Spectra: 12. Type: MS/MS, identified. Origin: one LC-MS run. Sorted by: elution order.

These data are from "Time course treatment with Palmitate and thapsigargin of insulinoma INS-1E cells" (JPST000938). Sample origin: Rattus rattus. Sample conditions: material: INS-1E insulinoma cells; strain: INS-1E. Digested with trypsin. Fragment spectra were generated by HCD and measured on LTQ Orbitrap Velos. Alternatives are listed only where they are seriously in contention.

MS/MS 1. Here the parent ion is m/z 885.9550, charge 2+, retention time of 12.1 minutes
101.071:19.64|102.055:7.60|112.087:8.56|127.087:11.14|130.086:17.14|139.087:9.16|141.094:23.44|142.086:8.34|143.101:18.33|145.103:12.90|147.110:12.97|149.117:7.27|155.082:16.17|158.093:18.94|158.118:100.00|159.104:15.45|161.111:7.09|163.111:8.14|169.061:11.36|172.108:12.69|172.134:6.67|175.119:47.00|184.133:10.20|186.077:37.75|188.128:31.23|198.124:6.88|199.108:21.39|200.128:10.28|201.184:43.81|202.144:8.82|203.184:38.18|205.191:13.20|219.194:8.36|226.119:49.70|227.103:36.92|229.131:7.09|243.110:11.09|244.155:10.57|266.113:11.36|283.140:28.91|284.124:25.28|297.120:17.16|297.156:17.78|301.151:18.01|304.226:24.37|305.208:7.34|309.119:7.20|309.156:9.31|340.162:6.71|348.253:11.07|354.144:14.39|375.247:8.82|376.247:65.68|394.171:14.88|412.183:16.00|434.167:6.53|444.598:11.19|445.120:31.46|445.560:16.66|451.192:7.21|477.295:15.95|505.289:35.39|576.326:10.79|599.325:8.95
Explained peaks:
y1 +R	175.119
y6	599.325
b1 +(+304.21)-A	376.247
b2 +E	505.289
b3 +A	576.326
y1-NH3	158.093
y2-NH3	229.131
a1	348.253
a2	477.295
immonium Q	101.071
immonium E	102.055
immonium R-NH3	112.087
cleaved tag	305.208
ID: (+304.21)-AEAPEGQGQGPQAAR
Assignment confidence: probable, 90%
Modifications: an iTRAQ 8-plex tag on the N-terminus
Formula: C66[13C]7H119N24[15N]O26
Monoisotopic mass: 1769.8963 Da
Precursor mass error: -0.5 ppm
Bonds covered: 5 of 14
Protein match: Protein phosphatase 1 regulatory subunit (Ppp1r12c, A0A0G2K4R1)
Measured neutral mass: 1769.895 Da

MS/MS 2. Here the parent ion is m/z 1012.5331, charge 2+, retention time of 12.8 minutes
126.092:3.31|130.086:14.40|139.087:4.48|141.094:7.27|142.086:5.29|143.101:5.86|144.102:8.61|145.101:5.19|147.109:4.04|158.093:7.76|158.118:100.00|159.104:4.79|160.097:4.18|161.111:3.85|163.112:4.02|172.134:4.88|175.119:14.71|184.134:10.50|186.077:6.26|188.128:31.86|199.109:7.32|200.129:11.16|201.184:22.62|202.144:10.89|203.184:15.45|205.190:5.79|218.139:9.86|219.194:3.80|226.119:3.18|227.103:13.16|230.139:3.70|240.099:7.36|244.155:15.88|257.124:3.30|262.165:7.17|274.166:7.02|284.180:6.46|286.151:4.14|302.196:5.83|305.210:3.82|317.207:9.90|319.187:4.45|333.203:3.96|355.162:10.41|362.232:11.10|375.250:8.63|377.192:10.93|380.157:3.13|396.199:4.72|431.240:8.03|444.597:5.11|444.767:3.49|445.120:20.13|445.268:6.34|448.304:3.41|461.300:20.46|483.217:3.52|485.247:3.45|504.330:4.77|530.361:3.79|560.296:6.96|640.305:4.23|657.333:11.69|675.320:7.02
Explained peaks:
y1 +R	175.119
y3 +QQ	431.240
y4 +E	560.296
y5 +P	657.333
b1 +(+304.21)-G	362.232
y1-NH3	158.093
y2-NH3	286.151
y5-NH3	640.305
b2-CH4SO	445.268
b4-CH4SO	675.320
cleaved tag	305.210
ID: (+304.21)-GM(+15.99)DDPK(+304.21)VPEQQR
Assignment confidence: probable, 90%
Modifications: an iTRAQ 8-plex tag on the N-terminus, oxidation on M2 and an iTRAQ 8-plex tag on K6
Formula: C71[13C]14H142N24[15N]2O28S
Monoisotopic mass: 2023.0618 Da
Precursor mass error: -5.0 ppm
Bonds covered: 5 of 11
Protein match: Carnitine O-acetyltransferase (Crat, Q704S8)
Measured neutral mass: 2023.052 Da

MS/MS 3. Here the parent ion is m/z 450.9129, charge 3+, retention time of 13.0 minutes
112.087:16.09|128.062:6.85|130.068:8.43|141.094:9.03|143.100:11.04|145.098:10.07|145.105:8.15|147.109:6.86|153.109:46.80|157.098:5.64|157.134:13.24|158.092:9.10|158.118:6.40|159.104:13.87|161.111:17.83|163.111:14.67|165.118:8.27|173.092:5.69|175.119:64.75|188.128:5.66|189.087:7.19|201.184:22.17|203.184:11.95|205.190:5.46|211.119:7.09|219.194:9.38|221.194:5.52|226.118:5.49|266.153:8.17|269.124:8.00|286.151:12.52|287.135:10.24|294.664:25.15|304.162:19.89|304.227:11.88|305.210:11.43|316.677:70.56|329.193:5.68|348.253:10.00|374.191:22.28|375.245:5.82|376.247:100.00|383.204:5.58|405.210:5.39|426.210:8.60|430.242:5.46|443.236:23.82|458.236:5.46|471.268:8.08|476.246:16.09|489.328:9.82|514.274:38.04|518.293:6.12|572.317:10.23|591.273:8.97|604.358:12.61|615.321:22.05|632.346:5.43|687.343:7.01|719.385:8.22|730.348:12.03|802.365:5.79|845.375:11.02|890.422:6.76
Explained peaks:
y1 +R	175.119
y2 +E	304.162
y4++ +AR	266.153
y5 +T	632.346
y5++	316.677
y6++ +D	374.191
b1 +(+304.21)-A	376.247
b2 +L	489.328
b3 +D	604.358
b4 +D	719.385
y1-NH3	158.092
y2-H2O	286.151
y2-NH3	287.135
y3-NH3	443.236
y4-NH3	514.274
y5-NH3	615.321
y6-NH3	730.348
y7-NH3	845.375
a1	348.253
internal TA-CO	145.098
internal TA	173.092
internal TAR	329.193
internal TARE	458.236
immonium R-NH3	112.087
cleaved tag	305.210
ID: (+304.21)-ALDDTARER
Assignment confidence: secure, 99%
Modifications: an iTRAQ 8-plex tag on the N-terminus
Formula: C48[13C]7H95N18[15N]O20
Monoisotopic mass: 1349.7206 Da
Precursor mass error: -2.8 ppm
Bonds covered: 7 of 8
Measured neutral mass: 1349.717 Da

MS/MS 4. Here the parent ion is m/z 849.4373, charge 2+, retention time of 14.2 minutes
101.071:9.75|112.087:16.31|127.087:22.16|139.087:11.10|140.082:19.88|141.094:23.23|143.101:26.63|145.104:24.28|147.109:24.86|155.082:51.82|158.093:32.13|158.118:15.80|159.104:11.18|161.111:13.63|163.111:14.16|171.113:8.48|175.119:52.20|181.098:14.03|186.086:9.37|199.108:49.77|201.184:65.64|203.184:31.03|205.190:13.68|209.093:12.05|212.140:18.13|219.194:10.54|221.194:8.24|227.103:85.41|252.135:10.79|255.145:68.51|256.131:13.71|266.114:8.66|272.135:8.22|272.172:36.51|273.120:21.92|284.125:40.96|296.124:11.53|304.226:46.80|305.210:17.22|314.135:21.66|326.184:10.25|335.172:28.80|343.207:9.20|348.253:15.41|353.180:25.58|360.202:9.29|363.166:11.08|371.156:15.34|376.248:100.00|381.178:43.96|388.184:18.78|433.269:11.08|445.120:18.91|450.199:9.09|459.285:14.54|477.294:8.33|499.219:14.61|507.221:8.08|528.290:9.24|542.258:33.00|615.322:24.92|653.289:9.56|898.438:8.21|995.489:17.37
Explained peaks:
y1 +R	175.119
y2 +P	272.172
y3 +A	343.207
y5 +GQ	528.290
y6 +S	615.322
y9 +GPE	898.438
y10 +P	995.489
b1 +(+304.21)-A	376.248
b2 +T	477.294
y1-NH3	158.093
y2-NH3	255.145
y3-NH3	326.184
b2-H2O	459.285
a1	348.253
internal PGP	252.135
internal EPG-H2O	266.114
internal SGQ	273.120
internal EPG	284.125
internal PES-H2O	296.124
internal PES	314.135
internal GPES	371.156
internal PEPG	381.178
internal PESGQ	499.219
immonium Q	101.071
immonium R-NH3	112.087
cleaved tag	305.210
ID: (+304.21)-ATPEPGPESGQAPR
Assignment confidence: secure, 99%
Modifications: an iTRAQ 8-plex tag on the N-terminus
Formula: C65[13C]7H116N21[15N]O25
Monoisotopic mass: 1696.8687 Da
Precursor mass error: -5.1 ppm
Bonds covered: 9 of 13
Protein match: C2 calcium-dependent domain containing 4C (C2cd4c, A0ABK0LDH7)
Measured neutral mass: 1696.860 Da

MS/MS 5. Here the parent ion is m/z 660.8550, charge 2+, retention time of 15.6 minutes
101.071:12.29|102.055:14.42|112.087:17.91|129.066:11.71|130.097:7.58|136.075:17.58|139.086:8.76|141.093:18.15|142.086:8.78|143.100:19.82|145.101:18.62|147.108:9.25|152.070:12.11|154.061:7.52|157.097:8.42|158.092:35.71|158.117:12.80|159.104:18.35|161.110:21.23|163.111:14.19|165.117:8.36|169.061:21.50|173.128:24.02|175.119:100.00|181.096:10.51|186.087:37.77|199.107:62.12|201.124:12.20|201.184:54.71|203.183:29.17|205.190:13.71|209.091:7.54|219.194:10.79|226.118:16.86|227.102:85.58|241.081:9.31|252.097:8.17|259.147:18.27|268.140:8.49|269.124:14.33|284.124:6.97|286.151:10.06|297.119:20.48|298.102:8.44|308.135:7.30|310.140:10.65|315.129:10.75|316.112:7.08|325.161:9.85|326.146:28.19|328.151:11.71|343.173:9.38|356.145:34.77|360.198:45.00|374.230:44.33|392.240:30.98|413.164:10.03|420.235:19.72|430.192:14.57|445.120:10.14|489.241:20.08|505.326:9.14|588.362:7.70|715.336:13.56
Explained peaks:
y1 +R	175.119
y3 +GQ	360.198
y4 +E	489.241
y6 +PE	715.336
b1 +(+304.21)-S	392.240
b2 +L	505.326
y1-NH3	158.092
y2-NH3	286.151
y3-NH3	343.173
b3-H2O	588.362
internal EGQ-H2O	297.119
internal EEG-H2O	298.102
internal TPE-H2O	310.140
internal EGQ	315.129
internal EEG	316.112
internal TPE	328.151
internal PEE	356.145
internal PEEG	413.164
immonium Q	101.071
immonium E	102.055
immonium R-NH3	112.087
ID: (+304.21)-SLTPEEGQR
Assignment confidence: secure, 99%
Modifications: an iTRAQ 8-plex tag on the N-terminus
Formula: C48[13C]7H93N16[15N]O20
Monoisotopic mass: 1319.6988 Da
Precursor mass error: -2.5 ppm
Bonds covered: 6 of 8
Measured neutral mass: 1319.695 Da

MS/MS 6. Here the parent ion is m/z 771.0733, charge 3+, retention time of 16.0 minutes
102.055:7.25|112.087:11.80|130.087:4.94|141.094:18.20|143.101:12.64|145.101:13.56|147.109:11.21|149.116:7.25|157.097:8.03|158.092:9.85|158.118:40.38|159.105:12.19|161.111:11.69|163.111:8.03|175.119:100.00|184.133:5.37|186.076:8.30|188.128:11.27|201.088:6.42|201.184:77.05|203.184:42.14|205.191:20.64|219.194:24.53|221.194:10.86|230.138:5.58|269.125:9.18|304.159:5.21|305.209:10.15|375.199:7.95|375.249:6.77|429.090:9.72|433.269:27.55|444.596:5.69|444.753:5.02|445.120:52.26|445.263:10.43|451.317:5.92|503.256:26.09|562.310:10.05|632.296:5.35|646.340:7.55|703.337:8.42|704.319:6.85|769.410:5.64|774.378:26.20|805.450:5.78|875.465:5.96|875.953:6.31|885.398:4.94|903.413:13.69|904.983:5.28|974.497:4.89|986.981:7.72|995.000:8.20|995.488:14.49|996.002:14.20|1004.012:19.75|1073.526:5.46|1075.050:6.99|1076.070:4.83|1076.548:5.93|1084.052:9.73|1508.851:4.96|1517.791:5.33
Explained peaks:
y1 +R	175.119
y2 +E	304.159
y3 +A	375.199
y4 +Q	503.256
y5 +E	632.296
y6 +A	703.337
y7 +A	774.378
y8 +E	903.413
y12++	875.465
b1 +(+304.21)-Q	433.269
b2 +E	562.310
b7++	769.410
b10++ +AAE	904.983
y1-NH3	158.092
y8-H2O	885.398
b12-NH3++	996.002
immonium E	102.055
immonium R-NH3	112.087
cleaved tag	305.209
y12++ iso1	875.953
ID: (+304.21)-QEEREK(+304.21)EAAEQAER
Assignment confidence: secure, 99%
Modifications: an iTRAQ 8-plex tag on the N-terminus and an iTRAQ 8-plex tag on K6
Formula: C81[13C]14H159N29[15N]2O35
Monoisotopic mass: 2310.2025 Da
Precursor mass error: -1.9 ppm
Bonds covered: 10 of 13
Protein match: SWI/SNF-related matrix-associated actin-dependent regulator of chromatin subfamily E member 1 (Smarce1, Q56A18)
Measured neutral mass: 2310.198 Da

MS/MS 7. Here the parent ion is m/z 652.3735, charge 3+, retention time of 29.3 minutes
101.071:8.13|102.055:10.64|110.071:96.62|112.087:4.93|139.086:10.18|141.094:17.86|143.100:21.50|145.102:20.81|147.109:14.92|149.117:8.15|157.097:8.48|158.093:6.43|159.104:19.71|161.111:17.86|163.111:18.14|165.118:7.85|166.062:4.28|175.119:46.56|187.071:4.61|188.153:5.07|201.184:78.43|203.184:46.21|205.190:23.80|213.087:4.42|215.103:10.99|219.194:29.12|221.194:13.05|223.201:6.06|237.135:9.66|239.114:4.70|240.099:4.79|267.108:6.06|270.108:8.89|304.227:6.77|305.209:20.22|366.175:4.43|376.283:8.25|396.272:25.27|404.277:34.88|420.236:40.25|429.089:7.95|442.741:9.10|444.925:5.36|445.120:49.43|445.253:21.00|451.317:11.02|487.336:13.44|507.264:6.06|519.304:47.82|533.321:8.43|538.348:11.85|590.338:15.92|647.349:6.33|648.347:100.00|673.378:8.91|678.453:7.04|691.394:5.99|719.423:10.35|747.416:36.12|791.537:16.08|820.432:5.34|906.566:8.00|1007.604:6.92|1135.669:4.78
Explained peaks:
y1 +R	175.119
y3 +AK(+304.21)	678.453
y4 +L	791.537
y4++	396.272
y5 +D	906.566
y6 +T	1007.604
y7 +Q	1135.669
b1 +(+304.21)-V	404.277
b2 +D	519.304
b3 +A	590.338
b4 +T	691.394
b5 +E	820.432
y1-NH3	158.093
b4-H2O	673.378
a1	376.283
immonium Q	101.071
immonium E	102.055
immonium R-NH3	112.087
cleaved tag	305.209
ID: (+304.21)-VDATEQTDLAK(+304.21)R
Assignment confidence: secure, 99%
Modifications: an iTRAQ 8-plex tag on the N-terminus and an iTRAQ 8-plex tag on K11
Formula: C69[13C]14H143N23[15N]2O28
Monoisotopic mass: 1954.0945 Da
Precursor mass error: +2.1 ppm
Bonds covered: 10 of 11
Protein match: Protein disulfide-isomerase A4 (Pdia4, P38659)
Measured neutral mass: 1954.099 Da

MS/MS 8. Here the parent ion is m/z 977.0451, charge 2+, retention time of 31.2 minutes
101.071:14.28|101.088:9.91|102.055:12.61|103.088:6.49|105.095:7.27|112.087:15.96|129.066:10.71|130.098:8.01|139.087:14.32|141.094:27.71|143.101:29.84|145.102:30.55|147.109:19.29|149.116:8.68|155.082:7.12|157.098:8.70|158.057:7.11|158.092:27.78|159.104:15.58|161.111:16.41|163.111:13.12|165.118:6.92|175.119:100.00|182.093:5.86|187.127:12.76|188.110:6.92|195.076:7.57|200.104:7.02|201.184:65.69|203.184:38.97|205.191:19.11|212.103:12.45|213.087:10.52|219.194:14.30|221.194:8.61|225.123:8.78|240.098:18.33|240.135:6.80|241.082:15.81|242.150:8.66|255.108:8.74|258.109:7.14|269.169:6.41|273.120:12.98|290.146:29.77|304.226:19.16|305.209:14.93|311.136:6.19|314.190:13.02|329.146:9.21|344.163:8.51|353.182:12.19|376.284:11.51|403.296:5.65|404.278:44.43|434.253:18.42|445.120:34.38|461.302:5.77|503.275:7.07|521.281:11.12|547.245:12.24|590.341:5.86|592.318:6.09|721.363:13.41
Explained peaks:
y1 +R	175.119
y2 +D	290.146
y4 +QE	547.245
b1 +(+304.21)-V	404.278
y1-NH3	158.092
y2-NH3	273.120
a1	376.284
internal QAE-H2O	311.136
internal QAE	329.146
immonium Q	101.071
immonium E	102.055
immonium R-NH3	112.087
cleaved tag	305.209
ID: (+304.21)-VK(+304.21)ELQAEQEDR
Assignment confidence: probable, 90%
Modifications: an iTRAQ 8-plex tag on the N-terminus and an iTRAQ 8-plex tag on K2
Formula: C69[13C]14H141N23[15N]2O28
Monoisotopic mass: 1952.0788 Da
Precursor mass error: -1.6 ppm
Bonds covered: 4 of 10
Protein match: Vigilin (Hdlbp, Q9Z1A6)
Measured neutral mass: 1952.076 Da

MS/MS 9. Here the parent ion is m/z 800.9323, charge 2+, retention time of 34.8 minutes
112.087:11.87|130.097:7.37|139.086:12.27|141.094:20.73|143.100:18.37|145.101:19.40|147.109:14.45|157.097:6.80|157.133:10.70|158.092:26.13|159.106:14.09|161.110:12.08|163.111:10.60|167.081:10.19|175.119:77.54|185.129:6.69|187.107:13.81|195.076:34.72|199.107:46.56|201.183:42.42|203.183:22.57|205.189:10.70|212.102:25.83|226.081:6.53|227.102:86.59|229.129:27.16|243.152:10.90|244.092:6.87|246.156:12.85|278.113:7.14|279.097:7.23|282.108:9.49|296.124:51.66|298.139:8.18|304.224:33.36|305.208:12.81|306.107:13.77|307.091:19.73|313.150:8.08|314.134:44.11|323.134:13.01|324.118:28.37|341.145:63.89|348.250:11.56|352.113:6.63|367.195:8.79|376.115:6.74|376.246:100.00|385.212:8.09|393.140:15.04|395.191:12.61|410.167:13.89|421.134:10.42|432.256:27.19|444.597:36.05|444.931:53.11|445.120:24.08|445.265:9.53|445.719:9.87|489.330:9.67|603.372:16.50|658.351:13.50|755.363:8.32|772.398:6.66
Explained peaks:
y1 +R	175.119
y2 +A	246.156
y4 +SV	432.256
y6 +PE	658.351
y7 +N	772.398
b1 +(+304.21)-A	376.246
b2 +I	489.330
b3 +N	603.372
y1-NH3	158.092
y2-NH3	229.129
y7-NH3	755.363
a1	348.250
internal PES-H2O	296.124
internal PES	314.134
internal NPE-H2O	323.134
internal NPE	341.145
immonium R-NH3	112.087
cleaved tag	305.208
ID: (+304.21)-AINPENPESVAR
Assignment confidence: secure, 99%
Modifications: an iTRAQ 8-plex tag on the N-terminus
Formula: C61[13C]7H113N20[15N]O23
Monoisotopic mass: 1599.8523 Da
Precursor mass error: -1.4 ppm
Bonds covered: 8 of 11
Measured neutral mass: 1599.850 Da

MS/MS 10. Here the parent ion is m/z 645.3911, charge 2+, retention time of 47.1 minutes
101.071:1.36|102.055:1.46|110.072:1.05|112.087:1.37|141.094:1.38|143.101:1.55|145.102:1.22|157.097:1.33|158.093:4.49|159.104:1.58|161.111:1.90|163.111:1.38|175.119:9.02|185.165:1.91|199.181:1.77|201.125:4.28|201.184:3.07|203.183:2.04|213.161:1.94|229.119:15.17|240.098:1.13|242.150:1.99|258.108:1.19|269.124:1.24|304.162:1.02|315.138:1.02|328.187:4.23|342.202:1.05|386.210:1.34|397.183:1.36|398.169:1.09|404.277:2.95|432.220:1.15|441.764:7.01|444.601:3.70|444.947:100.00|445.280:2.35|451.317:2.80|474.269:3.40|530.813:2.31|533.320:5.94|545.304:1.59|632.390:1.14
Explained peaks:
y1 +R	175.119
y2 +E	304.162
y3 +Q	432.220
y4 +I	545.304
b1 +(+304.21)-V	404.277
b2 +E	533.320
b3 +V	632.390
y1-NH3	158.093
immonium Q	101.071
immonium E	102.055
immonium R-NH3	112.087
ID: (+304.21)-VEVIIQER
Assignment confidence: probable, 90%
Modifications: an iTRAQ 8-plex tag on the N-terminus
Formula: C50[13C]7H100N15[15N]O17
Monoisotopic mass: 1288.7658 Da
Precursor mass error: +1.5 ppm
Bonds covered: 7 of 7
Protein match: Coiled-coil domain-containing protein 174 (Ccdc174, Q5PQS7)
Measured neutral mass: 1288.768 Da

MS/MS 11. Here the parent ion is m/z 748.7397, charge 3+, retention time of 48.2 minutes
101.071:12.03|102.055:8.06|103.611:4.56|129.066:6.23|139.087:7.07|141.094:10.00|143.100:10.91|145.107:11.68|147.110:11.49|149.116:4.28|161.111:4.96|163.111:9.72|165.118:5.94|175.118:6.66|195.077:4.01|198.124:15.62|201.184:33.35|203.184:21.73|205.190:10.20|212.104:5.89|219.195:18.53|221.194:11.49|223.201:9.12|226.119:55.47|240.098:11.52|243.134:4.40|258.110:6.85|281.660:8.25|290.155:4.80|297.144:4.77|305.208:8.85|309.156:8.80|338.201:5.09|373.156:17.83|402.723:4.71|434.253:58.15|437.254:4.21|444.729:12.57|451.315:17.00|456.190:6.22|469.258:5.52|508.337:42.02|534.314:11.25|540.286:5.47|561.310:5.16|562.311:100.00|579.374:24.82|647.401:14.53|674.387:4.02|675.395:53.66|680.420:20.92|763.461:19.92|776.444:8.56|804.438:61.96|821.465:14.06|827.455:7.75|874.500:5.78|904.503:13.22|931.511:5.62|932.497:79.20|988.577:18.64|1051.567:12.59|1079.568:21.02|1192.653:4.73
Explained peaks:
y1 +K(+304.21)	451.315
y2 +G	508.337
y3 +A	579.374
y4 +T	680.420
y5 +M(+15.99)	827.455
b1 +(+304.21)-E	434.253
b2 +Q	562.311
b3 +I	675.395
b4 +E	804.438
b5 +Q	932.497
b6 +F	1079.568
b7 +I	1192.653
y5-CH4SO	763.461
y6-H2O++	469.258
y7-CH4SO	988.577
a2	534.314
a3	647.401
a4	776.444
a5	904.503
a6	1051.567
internal AG	129.066
internal PQ-CO	198.124
internal PQ	226.119
internal EQ-H2O	240.098
internal IE	243.134
internal EQ	258.110
internal PQM(+15.99)	373.156
immonium Q	101.071
immonium E	102.055
cleaved tag	305.208
ID: (+304.21)-EQIEQFIPQM(+15.99)TAGK(+304.21)
Assignment confidence: secure, 99%
Modifications: an iTRAQ 8-plex tag on the N-terminus, oxidation on M10 and an iTRAQ 8-plex tag on K14
Formula: C85[13C]14H162N24[15N]2O30S
Monoisotopic mass: 2243.2081 Da
Precursor mass error: -4.8 ppm
Bonds covered: 12 of 13
Protein match: Long-chain specific acyl-CoA dehydrogenase, mitochondrial (Acadl, P15650)
Measured neutral mass: 2243.197 Da

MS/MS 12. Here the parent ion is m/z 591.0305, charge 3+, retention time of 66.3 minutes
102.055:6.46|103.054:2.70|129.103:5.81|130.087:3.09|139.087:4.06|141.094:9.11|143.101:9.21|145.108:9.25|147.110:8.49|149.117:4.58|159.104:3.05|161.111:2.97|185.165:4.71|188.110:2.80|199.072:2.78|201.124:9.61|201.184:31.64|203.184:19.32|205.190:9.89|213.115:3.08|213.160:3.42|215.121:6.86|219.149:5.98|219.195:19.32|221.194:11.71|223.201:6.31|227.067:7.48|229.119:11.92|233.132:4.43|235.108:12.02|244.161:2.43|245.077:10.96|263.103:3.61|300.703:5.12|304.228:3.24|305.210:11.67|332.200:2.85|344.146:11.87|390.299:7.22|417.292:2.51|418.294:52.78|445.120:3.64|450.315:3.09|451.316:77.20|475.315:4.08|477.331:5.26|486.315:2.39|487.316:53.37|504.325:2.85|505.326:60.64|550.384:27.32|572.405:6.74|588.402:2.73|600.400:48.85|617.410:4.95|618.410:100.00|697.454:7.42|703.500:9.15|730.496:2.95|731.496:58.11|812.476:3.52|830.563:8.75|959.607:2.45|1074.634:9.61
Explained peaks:
y1 +K(+304.21)	451.316
y2 +V	550.384
y3 +F	697.454
y4 +D	812.476
b1 +(+304.21)-L	418.294
b2 +S	505.326
b3 +L	618.410
b4 +I	731.496
b5 +V	830.563
b6 +E	959.607
b7 +D	1074.634
b2-H2O	487.316
b3-H2O	600.400
a1	390.299
a2	477.331
a4	703.500
internal IV-CO	185.165
internal SL	201.124
internal IV	213.160
internal ED-H2O	227.067
internal VE	229.119
internal DF-CO	235.108
internal ED	245.077
internal DF	263.103
internal VED	344.146
immonium E	102.055
cleaved tag	305.210
ID: (+304.21)-LSLIVEDFVK(+304.21)
Assignment confidence: secure, 99%
Modifications: an iTRAQ 8-plex tag on the N-terminus and an iTRAQ 8-plex tag on K10
Formula: C69[13C]14H139N17[15N]2O22
Monoisotopic mass: 1770.0752 Da
Precursor mass error: -3.1 ppm
Bonds covered: 9 of 9
Protein match: Glutamine amidotransferase-like class 1 domain-containing protein 1 (Gatd1, M0R4Z8)
Measured neutral mass: 1770.070 Da